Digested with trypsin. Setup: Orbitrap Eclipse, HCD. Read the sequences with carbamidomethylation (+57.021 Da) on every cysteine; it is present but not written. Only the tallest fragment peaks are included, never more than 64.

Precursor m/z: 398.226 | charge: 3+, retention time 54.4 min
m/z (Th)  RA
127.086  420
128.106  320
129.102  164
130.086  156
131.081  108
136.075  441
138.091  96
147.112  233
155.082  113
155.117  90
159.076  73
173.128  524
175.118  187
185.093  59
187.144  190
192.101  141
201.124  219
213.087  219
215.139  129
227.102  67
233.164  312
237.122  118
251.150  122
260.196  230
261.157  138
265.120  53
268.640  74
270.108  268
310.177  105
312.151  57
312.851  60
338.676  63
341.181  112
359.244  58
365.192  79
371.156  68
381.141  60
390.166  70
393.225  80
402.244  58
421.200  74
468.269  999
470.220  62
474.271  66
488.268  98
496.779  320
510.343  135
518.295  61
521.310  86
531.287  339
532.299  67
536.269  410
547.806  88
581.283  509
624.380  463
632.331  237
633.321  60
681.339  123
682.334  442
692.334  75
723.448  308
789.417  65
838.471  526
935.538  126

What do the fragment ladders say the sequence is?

Precursor neutral mass is 1191.656 Da (m/z 398.226, charge state 3+).

We read the y series from the C-terminus, starting from water plus a proton (19.018):
y1 147.112: +128.094 = K
y2 260.196: +113.084 = L/I
y4 510.343: +250.147 = perhaps H + L/I (order unknown)
y5 624.380: +114.037 = N
y6 723.448: +99.068 = V
y7 838.471: +115.023 = D
y8 935.538: +97.067 = P
Going from the last y ion to the whole peptide (MH+): 257.13 = perhaps A + W, or E + K (order unknown)

From a start of one proton (1.007), the b ions read from the N-terminal end:
b2 201.124: +200.117 = perhaps L/I + S, or T + V (order unknown)
b? 470.220: +269.096 = an unassigned stretch

b 201.124 plus y 935.538 differs from the neutral mass plus two protons by 57.01 = G

From these steps alone: (200.117 Da)GPDVN(250.147 Da)LK. I and L are not distinguished.

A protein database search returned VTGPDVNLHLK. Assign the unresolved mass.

200.117 Da is VT, whose residues add up to 200.116.
250.147 Da is LH, whose residues add up to 250.143.
Whole peptide: calculated 1191.661 Da, measured 1191.656.

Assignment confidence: firm
Annotated peaks:
mz,ion
147.112,y1
260.196,y2
510.343,y4
624.380,y5
723.448,y6
838.471,y7
935.538,y8
468.269,y8(2+)
496.779,y9(2+)
201.124,b2
470.220,b5
129.102,y1-18
130.086,y1-17
488.268,y9-17(2+)
173.128,a2
270.108,int GPD
365.192,int NLH
371.156,int TGPD